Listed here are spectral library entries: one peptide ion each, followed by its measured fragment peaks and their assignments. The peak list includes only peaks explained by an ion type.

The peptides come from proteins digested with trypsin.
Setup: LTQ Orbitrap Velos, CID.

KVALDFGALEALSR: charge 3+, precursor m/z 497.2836
mz=175.118; int=148; id=y1 | mz=262.150; int=806; id=y2 | mz=279.154; int=40; id=y5-H2O²⁺ | mz=288.160; int=50; id=y5²⁺ | mz=344.703; int=371; id=y6²⁺ | mz=375.235; int=739; id=y3 | mz=380.224; int=38; id=y7²⁺ | mz=401.726; int=220; id=b8²⁺ | mz=408.732; int=46; id=y8²⁺ | mz=412.292; int=92; id=b4 |
mz=446.271; int=865; id=y4 | mz=458.268; int=942; id=b9²⁺ | mz=522.790; int=912; id=b10²⁺ | mz=558.308; int=931; id=b11²⁺ | mz=575.314; int=843; id=y5 | mz=605.849; int=43; id=b12-H2O²⁺ | mz=606.349; int=44; id=b12-H2O²⁺ isotope | mz=614.850; int=1000; id=b12²⁺ | mz=658.365; int=374; id=b13²⁺ | mz=670.391; int=77; id=y6-H2O |
mz=688.398; int=183; id=y6 | mz=731.409; int=53; id=b7 | mz=802.444; int=323; id=b8 | mz=915.529; int=104; id=b9
Reliability: almost certain

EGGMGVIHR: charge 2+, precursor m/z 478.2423
mz=175.119; int=25; id=y1 | mz=312.178; int=54; id=y2 | mz=385.210; int=28; id=y7²⁺ | mz=413.721; int=42; id=y8²⁺ | mz=414.144; int=23; id=b5-H2O | mz=425.262; int=95; id=y3 | mz=469.237; int=1000; id=precursor-H2O²⁺ | mz=513.212; int=33; id=b6-H2O | mz=524.330; int=13; id=y4 | mz=531.224; int=15; id=b6 |
mz=581.352; int=58; id=y5 | mz=626.297; int=11; id=b7-H2O | mz=763.355; int=18; id=b8-H2O | mz=781.366; int=19; id=b8
Reliability: almost certain